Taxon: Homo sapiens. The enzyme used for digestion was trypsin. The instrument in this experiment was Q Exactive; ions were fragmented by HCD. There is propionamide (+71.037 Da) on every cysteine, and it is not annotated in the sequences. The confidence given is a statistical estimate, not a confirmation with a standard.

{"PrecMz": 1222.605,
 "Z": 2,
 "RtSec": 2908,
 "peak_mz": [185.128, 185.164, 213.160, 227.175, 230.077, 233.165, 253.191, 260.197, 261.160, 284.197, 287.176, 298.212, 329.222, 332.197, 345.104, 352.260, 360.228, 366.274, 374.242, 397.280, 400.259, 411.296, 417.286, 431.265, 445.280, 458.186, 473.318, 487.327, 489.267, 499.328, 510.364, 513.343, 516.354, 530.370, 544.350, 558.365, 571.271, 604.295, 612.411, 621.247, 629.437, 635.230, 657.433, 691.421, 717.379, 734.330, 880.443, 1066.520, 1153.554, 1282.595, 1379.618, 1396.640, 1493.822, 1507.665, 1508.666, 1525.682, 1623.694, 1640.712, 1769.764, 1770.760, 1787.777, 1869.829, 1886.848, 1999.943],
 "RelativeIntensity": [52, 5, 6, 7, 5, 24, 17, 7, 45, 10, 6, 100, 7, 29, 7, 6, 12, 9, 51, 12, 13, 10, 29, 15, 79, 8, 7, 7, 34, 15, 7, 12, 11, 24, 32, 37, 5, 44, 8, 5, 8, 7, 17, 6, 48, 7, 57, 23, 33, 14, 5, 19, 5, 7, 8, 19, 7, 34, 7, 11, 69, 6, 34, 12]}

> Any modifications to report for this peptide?
Nope.

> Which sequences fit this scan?
ALLFLVFDENESWYLDDNIK
Assignment confidence: almost certain, 99%

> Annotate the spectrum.
* 185.128 = b2
* 185.164 = internal LV-CO
* 213.160 = internal LV
* 227.175 = internal LL
* 230.077 = internal DN
* 233.165 = internal LF-CO
* 260.197 = y2
* 261.160 = internal LF
* 298.212 = b3
* 345.104 = internal DDN
* 360.228 = internal FLV
* 374.242 = y3
* 417.286 = a4
* 445.280 = b4
* 458.186 = internal LDDN
* 487.327 = internal LLFL
* 489.267 = y4
* 530.370 = a5
* 558.365 = b5
* 604.295 = y5
* 629.437 = a6
* 657.433 = b6
* 717.379 = y6
* 880.443 = y7
* 1066.520 = y8
* 1153.554 = y9
* 1282.595 = y10
* 1379.618 = y11-NH3
* 1396.640 = y11
* 1507.665 = y12-H2O
* 1508.666 = y12-NH3
* 1525.682 = y12
* 1623.694 = y13-NH3
* 1640.712 = y13
* 1769.764 = y14-H2O
* 1770.760 = y14-NH3
* 1787.777 = y14
* 1869.829 = y15-NH3
* 1886.848 = y15
* 1999.943 = y16

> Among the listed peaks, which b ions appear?
b2, b3, b4, b5 and b6.

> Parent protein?
Ceruloplasmin (CP, P00450), residues 917 to 936.